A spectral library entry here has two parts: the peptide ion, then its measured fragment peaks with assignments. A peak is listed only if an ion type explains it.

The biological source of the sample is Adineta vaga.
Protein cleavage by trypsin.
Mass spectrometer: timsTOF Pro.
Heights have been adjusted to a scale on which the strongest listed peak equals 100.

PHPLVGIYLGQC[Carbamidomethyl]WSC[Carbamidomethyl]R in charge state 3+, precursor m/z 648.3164
'235.115','5' = b2 | '335.154','6' = y2 | '357.718','13' = b7++ | '422.185','32' = y3 | '439.255','17' = b8++ | '439.675','12' = y6-H2O++ | '468.678','8' = y7-NH3++ | '480.322','9' = int(PLVGI) | '533.727','10' = y8++ | '544.326','16' = b5
'573.350','5' = a6 | '601.345','37' = b6 | '608.263','54' = y4 | '615.258','9' = y9++ | '643.382','9' = int(PLVGIY) | '686.438','15' = a7 | '714.429','81' = b7 | '768.294','100' = y5 | '849.505','14' = a8 | '877.495','88' = b8
'896.349','37' = y6 | '936.346','11' = y7-NH3 | '953.372','89' = y7 | '990.583','13' = b9 | '1047.602','6' = b10 | '1066.448','17' = y8 | '1067.457','20' = y8 13C | '1175.669','5' = b11
Probability: 0.99

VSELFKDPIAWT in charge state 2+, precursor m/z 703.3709
'258.126','31' = int(AW) | '261.160','10' = int(LF) | '288.135','9' = y2-H2O | '298.140','20' = b3-H2O | '306.145','33' = y2 | '316.149','18' = b3 | '330.164','16' = int(SEL) | '397.205','16' = int(DPIA) | '429.236','19' = b4 | '454.268','15' = int(KDPI)
'515.285','7' = b9++ | '550.804','10' = b10++ | '558.292','10' = b5-H2O | '576.304','21' = b5 | '587.322','7' = y5 | '644.837','8' = y11-H2O++ | '801.413','20' = b7-H2O | '819.421','59' = b7 | '830.436','35' = y7 | '916.478','44' = b8
'977.509','28' = y8 | '1029.559','12' = b9 | '1100.595','100' = b10
Probability: 0.99

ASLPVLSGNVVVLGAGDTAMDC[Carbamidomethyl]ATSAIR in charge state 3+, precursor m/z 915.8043
'272.160','18' = b3 | '369.214','13' = b4 | '446.273','13' = y4 | '468.282','45' = b5 | '547.319','54' = y5 | '581.366','31' = b6 | '598.774','15' = y11++ | '778.388','91' = y7 | '846.396','15' = y17-NH3++ | '893.417','100' = y8
'938.532','44' = b10 | '1024.458','94' = y9 | '1037.595','49' = b11 | '1095.495','49' = y10 | '1136.670','17' = b12 | '1196.538','22' = y11 | '1368.589','28' = y13
Probability: 0.85
Other contenders: SALPVLSGNVVVLGAGDTAMDC[Carbamidomethyl]ATSAIR (confidence 0.05)